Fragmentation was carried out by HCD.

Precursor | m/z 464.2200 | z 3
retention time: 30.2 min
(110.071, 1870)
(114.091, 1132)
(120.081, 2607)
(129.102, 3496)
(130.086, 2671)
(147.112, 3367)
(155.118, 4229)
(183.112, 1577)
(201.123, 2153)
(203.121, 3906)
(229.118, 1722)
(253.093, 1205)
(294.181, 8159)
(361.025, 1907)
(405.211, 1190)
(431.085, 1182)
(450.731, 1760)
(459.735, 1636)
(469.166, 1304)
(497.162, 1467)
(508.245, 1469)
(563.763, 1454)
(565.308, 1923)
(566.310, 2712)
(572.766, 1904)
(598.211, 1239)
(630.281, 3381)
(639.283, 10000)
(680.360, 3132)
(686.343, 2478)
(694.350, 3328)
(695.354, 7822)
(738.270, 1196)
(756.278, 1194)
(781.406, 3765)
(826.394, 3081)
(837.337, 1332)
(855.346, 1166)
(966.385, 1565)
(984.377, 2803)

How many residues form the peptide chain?
12 residues long.

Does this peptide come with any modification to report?
No, nothing to report.

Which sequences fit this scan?
LDEDHTGTVEFK
Estimated probability: 99%

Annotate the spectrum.
110.07 imm(H), 120.08 imm(F), 129.10 y1-H2O, 130.09 y1-NH3, 147.11 y1, 201.12 a2, 229.12 b2, 253.09 int. DH, 294.18 y2, 405.21 y3-H2O, 450.73 y8-H2O^2, 459.74 y8^2, 497.16 int. DEDH, 508.25 y9-H2O^2, 572.77 y10-H2O^2, 630.28 y11-H2O^2, 639.28 y11^2, 680.36 y6, 781.41 y7

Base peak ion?
The signal at m/z 639.283 corresponds to y11^2, namely the last 11 residues (DEDHTGTVEFK), charge 2+.

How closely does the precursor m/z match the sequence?
We calculate m/z 464.2210, so the error is -2.2 ppm.

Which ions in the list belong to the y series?
y1, y2, y6, y7, y8 and y11.

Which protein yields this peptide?
Cornulin (CRNN, Q9UBG3), residues 61 to 72.